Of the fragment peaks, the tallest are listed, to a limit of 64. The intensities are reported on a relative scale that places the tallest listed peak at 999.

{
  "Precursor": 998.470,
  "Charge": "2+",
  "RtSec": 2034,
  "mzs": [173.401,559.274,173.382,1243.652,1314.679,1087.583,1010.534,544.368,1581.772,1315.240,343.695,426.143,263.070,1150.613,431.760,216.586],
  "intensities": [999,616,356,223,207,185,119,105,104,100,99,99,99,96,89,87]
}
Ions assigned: 1087.583 [y10] | 1243.652 [y12 +GV] | 1314.679 [y13 +A] | 263.070 [b2 +M[+15.9949]D]
Putative IDs:
1) M[+15.9949]DYQQAGVDLVNAEEAVK 60%
2) something unlisted 40%
Precursor neutral mass: 1994.925 Da

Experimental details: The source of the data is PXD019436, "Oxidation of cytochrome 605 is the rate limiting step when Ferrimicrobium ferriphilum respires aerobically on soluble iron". Sample source (organism): Ferrimicrobium acidiphilum DSM 19497. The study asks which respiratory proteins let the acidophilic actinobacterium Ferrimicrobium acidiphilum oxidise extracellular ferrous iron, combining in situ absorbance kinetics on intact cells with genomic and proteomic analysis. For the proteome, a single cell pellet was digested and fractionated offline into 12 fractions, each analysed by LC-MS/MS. Experimental condition: run type: fraction series; strain: DSM 19497; material: cells; fraction: basic reverse phase fraction 05. Enzyme: trypsin. Fragmentation: HCD; instrument: Orbitrap Fusion.